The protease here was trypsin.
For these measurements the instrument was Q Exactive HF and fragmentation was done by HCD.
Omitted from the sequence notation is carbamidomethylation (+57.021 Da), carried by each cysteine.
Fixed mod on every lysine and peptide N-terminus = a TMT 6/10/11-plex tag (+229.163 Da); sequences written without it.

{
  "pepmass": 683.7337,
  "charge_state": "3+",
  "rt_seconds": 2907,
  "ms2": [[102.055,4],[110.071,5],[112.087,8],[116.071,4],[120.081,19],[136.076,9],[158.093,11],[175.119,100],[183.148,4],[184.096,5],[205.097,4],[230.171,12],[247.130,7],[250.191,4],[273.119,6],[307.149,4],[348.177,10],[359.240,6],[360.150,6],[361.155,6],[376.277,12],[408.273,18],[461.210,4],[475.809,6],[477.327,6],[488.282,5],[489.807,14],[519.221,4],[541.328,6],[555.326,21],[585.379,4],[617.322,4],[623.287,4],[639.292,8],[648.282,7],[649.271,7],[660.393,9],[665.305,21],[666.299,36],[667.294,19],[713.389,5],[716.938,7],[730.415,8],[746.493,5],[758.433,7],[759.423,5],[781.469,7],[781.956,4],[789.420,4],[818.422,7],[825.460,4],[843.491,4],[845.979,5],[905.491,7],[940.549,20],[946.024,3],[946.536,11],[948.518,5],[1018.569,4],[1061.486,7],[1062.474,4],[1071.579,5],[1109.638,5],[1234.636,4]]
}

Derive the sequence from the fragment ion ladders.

In neutral form, the 3+ precursor at m/z 683.7337 has a mass of 2048.179 Da.

y series, read from the C-terminus, beginning at water plus a proton (19.018):
y1 175.119: +156.101 = R
y3 359.240: +184.121 = perhaps A + L/I (order unknown)
y4 488.282: +129.042 = E
y5 617.322: +129.040 = E
y6 730.415: +113.093 = L/I
y7 843.491: +113.076 = L/I
y8 940.549: +97.058 = P
y9 1071.579: +131.030 = M
y10 1234.636: +163.057 = Y
Remaining mass between the last y ion and MH+: 814.55 = a stretch of undetermined residues

Together the steps give {814.55}YMPLLEE{184.121}R, with each open stretch written as its mass. Leu and Ile weigh the same, so both are written L.

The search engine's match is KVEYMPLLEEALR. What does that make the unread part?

The gap of 814.55 is (tmt)-K(tmt)VE, calculated 814.532.
The gap of 184.121 is AL, calculated 184.121.
Whole peptide: calculated 2048.175 Da, measured 2048.179.

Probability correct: 99%
Marked peaks:
- 175.119: y1
- 359.240: y3
- 488.282: y4
- 617.322: y5
- 730.415: y6
- 843.491: y7
- 940.549: y8
- 1071.579: y9
- 1234.636: y10
- 408.273: b3++
- 489.807: b4++
- 1109.638: b5
- 555.326: b5++
- 660.393: b7++
- 716.938: b8++
- 781.469: b9++
- 845.979: b10++
- 158.093: y1-NH3
- 713.389: y6-NH3
- 102.055: imm. E
- 112.087: imm. R-NH3
- 136.076: imm. Y
- 230.171: whole tag